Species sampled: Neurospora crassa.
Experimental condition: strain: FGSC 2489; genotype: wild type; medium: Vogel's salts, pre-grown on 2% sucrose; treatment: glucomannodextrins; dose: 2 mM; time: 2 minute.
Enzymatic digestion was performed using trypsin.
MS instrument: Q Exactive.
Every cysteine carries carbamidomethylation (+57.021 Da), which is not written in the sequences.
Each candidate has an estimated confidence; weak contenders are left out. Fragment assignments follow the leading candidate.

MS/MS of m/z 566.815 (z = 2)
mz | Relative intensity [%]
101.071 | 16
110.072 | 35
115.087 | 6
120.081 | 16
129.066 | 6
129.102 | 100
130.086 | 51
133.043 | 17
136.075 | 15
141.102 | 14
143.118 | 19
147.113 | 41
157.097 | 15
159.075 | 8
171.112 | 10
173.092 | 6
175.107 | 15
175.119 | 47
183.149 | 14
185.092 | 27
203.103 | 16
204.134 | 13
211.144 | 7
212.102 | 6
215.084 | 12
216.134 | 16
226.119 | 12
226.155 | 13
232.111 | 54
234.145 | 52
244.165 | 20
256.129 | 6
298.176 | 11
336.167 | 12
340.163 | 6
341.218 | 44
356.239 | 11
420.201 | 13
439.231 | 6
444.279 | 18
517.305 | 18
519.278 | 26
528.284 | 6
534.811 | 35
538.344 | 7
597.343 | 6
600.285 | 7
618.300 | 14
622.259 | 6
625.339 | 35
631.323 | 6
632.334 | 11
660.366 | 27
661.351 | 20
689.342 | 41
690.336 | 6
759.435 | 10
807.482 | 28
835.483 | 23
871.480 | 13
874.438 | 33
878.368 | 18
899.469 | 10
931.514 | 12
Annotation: 147.113 (y1); 234.145 (y2); 444.279 (y4); 618.300 (b5); 689.342 (b6); 899.469 (b8); 129.102 (y1-18); 130.086 (y1-17); 216.134 (y2-18); 600.285 (b5-18); 625.339 (b6-64); 336.167 (b6-18^2+); 356.239 (a3); 871.480 (a8); 534.811 (prec-64^2+); 256.129 (SAP internal); 298.176 (PLS internal)
Candidates:
- RNIM(ox)SAPLSK 90%
Mods: oxidation on M4; Elemental formula: C47H85N15O15S; Monoisotopic mass: 1131.6070 Da; From protein: Ribosomal protein L26 (NCU03565, Q1K4V7); Species: Neurospora crassa